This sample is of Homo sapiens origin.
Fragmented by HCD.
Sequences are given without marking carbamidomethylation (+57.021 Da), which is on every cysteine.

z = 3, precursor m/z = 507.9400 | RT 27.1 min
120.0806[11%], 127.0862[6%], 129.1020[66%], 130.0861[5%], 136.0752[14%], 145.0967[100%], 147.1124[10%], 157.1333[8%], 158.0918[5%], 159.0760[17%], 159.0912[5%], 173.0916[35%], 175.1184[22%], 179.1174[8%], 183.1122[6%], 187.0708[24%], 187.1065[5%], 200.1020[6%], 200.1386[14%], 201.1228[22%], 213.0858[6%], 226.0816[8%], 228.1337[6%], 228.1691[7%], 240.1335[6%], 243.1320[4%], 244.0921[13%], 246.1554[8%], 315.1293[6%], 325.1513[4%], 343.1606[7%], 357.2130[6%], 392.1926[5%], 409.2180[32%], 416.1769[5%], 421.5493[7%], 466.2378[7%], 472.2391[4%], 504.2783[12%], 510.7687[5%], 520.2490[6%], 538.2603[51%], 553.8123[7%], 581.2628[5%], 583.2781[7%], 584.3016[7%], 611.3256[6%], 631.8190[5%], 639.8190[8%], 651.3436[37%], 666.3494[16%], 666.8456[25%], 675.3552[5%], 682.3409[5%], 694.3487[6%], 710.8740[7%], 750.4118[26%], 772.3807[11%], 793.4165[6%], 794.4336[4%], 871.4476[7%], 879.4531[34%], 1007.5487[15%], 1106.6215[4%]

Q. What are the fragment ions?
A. 145.0967 = a2+; 538.2603 = y4+; 651.3436 = y5+; 173.0916 = b2+; 879.4531 = y7+; 409.2180 = y3+; 750.4118 = y6+; 666.8456 = y11-NH3++; 175.1184 = y1+; 666.3494 = y11-H2O++; 1007.5487 = y8+; 136.0752 = immonium Y; 244.0921 = QD internal; 504.2783 = y8++; 772.3807 = b7+; 246.1554 = y2+; 710.8740 = y12++; 871.4476 = b8+; 228.1691 = VK internal; 343.1606 = QDV internal; 553.8123 = y9++; 520.2490 = y4-H2O+; 611.3256 = y10++; 357.2130 = VKE internal; 315.1293 = AQD internal; 200.1020 = AQ internal; 158.0918 = y1-NH3+; 392.1926 = y3-NH3+; 416.1769 = b4+; 675.3552 = y11++; 1106.6215 = y9+; 243.1320 = IE internal; 472.2391 = DVKE internal

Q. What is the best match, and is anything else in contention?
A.
1) TAQDVKEVIEYAR	very likely

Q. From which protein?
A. Beta-hexosaminidase subunit alpha (HEXA, P06865), residues 235 to 247.